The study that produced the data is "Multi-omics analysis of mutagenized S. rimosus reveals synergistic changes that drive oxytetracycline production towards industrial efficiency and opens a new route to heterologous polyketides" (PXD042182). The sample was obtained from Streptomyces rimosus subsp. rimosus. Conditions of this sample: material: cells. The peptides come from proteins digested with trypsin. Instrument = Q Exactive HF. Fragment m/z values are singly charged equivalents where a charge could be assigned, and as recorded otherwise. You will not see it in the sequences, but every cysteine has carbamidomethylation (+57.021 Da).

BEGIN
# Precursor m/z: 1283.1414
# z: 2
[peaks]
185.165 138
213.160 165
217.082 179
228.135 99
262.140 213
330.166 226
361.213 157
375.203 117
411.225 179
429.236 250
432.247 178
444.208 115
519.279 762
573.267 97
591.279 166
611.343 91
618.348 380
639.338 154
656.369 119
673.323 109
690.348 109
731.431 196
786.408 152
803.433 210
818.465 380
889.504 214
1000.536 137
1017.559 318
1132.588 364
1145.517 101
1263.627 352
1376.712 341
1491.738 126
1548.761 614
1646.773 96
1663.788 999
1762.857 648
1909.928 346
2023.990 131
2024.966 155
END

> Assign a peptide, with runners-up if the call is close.
LVSELNFVDGDLMDQASLVSAVDK
Match confidence: 99%

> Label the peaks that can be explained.
y2 262.140; y3 361.213; y4 432.247; y5 519.279; y6 618.348; y7 731.431; y8 818.465; y9 889.504; y10 1017.559; y11 1132.588; y12 1263.627; y13 1376.712; y14 1491.738; y15 1548.761; y16 1663.788; y17 1762.857; y18 1909.928; b2 213.160; b4 429.236; b6 656.369; b7 803.433; y10-NH3 1000.536; y16-NH3 1646.773; b4-H2O 411.225; b6-NH3 639.338; b7-NH3 786.408; a2 185.165; int. SE 217.082; int. LN 228.135; int. SEL 330.166; int. LNF 375.203; int. SELN 444.208

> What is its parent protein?
GDP-mannose 4,6-dehydratase (gmd, A0ABY3YSY1), residues 47 to 70.